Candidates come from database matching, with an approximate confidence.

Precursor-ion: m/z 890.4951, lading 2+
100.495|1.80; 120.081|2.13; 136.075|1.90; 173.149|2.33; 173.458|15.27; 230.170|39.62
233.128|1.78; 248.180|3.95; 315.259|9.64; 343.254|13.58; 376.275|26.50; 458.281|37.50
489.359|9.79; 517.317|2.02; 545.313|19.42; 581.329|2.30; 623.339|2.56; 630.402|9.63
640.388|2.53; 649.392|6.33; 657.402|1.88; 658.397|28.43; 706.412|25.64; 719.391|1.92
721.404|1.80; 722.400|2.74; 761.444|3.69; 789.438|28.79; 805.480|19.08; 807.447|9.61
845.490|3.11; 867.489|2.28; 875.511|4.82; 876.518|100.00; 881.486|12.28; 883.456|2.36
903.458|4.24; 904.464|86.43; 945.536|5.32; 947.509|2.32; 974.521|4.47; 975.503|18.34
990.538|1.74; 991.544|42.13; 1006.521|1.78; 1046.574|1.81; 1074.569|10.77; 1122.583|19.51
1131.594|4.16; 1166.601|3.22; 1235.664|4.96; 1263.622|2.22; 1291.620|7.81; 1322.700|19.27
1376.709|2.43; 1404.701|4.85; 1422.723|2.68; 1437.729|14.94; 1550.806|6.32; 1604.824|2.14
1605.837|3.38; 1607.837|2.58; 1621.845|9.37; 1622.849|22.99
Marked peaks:
  376.275 y1 +K(+229.16)
  489.359 y2 +L
  649.392 y3 +C(+57.02)
  706.412 y4 +G
  805.480 y5 +V
  876.518 y6 +A
  991.544 y7 +N(+0.98)
  1122.583 y8 +M
  1235.664 y9 +L
  1322.700 y10 +S
  1437.729 y11 +D
  343.254 b1 +(+229.16)-I
  458.281 b2 +D
  545.313 b3 +S
  658.397 b4 +L
  789.438 b5 +M
  904.464 b6 +N(+0.98)
  975.503 b7 +A
  1074.569 b8 +V
  1131.594 b9 +G
  1291.620 b10 +C(+57.02)
  1404.701 b11 +L
  974.521 y7-17
  640.388 b4-18
  315.259 a1
  517.317 a3
  630.402 a4
  761.444 a5
  947.509 a7
  1046.574 a8
  1263.622 a10
  1376.709 a11
  881.486 precursor-18^2
  230.170 tag ion
Putative peptide: (+229.16)-IDSLMN(+0.98)AVGC(+57.02)LK(+229.16) - confident
Molecular formula: C71[13C]8H136N16[15N]2O23S2
Theoretical neutral mass: 1778.9676 Da
Explained intensity: 83%
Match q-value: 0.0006
From protein: Outer dense fiber protein 2 (ODF2, Q5BJF6)
Precursor neutral mass: 1778.976 Da
Residues the ladder does not order: none

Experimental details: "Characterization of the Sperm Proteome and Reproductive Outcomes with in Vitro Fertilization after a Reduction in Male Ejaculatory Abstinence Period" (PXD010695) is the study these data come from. Derived from Homo sapiens. Sample details: material: sperm from semen; clinical group: normal. The enzyme used for digestion was trypsin. Precursors were fragmented using HCD; instrument: Orbitrap Fusion.